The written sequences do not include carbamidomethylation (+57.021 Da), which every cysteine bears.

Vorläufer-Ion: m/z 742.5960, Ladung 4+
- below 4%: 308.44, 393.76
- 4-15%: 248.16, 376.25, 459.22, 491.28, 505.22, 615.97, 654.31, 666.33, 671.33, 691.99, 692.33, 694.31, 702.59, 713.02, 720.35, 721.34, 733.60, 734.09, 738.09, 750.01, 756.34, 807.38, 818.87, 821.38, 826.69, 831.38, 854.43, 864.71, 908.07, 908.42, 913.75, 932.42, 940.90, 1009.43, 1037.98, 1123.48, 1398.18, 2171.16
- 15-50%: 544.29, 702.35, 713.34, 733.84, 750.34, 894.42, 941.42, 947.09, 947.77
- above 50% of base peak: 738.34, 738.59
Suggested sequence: KTNDKDEKKEDGKQAENDSSNDDKTK
Confidence: 0.99
Chemical formula: C117H195N37O53 | Theoretical neutral mass: 2966.3701 Da | Error: -5.1 ppm | Source protein: Serrate RNA effector molecule homolog (SRRT, Q9BXP5) | Position in protein: 301-326 | Taxon: Homo sapiens | Observed mass: 2966.355 Da | Order taken from the database: T2-D4, K5-D6, E10-D11, G12-E16, N21-D22, T25-K26
Ions assigned: 248.16: y_2 +TK, 376.25: y_3 +K, 491.28: y_4 +D, 720.35: y_6 +ND, 807.38: y_7 +S, 894.42: y_8 +S, 1009.43: y_9 +D, 505.22: y_9(2+), 1123.48: y_10 +N, 818.87: y_15(2+), 940.90: y_17(2+) +ED, 713.02: y_19(3+) +KK, 947.09: y_25(3+), 459.22: b_4, 702.35: b_6 +KD, 831.38: b_7 +E, 544.29: b_9(2+) +KK, 666.33: b_11(2+) +ED, 691.99: b_18(3+), 750.01: b_20(3+) +SS, 864.71: b_23(3+) +NDD, 738.09: precursor-18(4+), 738.34: precursor-17(4+), 738.59: precursor-17(4+)+i

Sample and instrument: The sample comes from Homo sapiens. The protease used was trypsin. Fragmentation | HCD.